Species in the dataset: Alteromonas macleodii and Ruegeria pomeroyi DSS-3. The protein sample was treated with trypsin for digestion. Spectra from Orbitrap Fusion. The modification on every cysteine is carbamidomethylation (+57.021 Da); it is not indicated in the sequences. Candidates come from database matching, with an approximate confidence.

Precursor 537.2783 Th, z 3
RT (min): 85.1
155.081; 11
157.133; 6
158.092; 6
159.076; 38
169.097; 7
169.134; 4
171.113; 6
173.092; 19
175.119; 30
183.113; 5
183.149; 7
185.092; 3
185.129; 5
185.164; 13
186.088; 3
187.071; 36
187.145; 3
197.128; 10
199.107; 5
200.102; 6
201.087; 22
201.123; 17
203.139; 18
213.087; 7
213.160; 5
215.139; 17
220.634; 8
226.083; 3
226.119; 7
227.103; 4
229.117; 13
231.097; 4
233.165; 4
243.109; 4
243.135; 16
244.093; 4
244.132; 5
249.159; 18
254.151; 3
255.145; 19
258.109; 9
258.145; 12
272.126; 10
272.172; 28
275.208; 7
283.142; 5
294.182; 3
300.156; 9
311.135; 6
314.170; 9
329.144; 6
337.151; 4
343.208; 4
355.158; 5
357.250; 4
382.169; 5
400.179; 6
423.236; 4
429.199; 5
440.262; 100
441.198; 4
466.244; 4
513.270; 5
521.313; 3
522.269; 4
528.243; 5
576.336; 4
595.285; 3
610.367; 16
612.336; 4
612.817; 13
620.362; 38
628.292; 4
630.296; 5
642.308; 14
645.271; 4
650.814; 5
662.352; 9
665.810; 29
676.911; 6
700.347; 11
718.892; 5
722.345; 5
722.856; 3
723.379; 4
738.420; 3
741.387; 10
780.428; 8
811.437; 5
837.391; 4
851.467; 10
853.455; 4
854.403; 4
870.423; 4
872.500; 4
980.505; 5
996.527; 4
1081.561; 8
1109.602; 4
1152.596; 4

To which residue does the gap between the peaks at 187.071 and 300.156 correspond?
Difference 113.085, in line with leucine or isoleucine (L/I) (residue mass 113.084).

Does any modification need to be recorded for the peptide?
No, none to report.

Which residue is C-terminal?
That is arginine (R).

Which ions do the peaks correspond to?
158.092 [y(1)-NH3] | 159.076 [a(2)] | 175.119 [y(1)] | 187.071 [b(2)] | 220.634 [y(4)++] | 255.145 [y(2)-NH3] | 272.172 [y(2)] | 300.156 [b(3)] | 314.170 [int. AIE] | 343.208 [y(3)] | 423.236 [y(4)-NH3] | 429.199 [b(4)] | 440.262 [y(4)] | 610.367 [y(6)] | 645.271 [b(6)] | 738.420 [y(7)]

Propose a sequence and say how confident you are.
DAIETDLNQGIPAPR, probability 0.99

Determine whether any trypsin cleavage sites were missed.
There are none.

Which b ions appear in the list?
b2, b3, b4 and b6.

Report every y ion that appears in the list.
y1, y2, y3, y4, y6 and y7.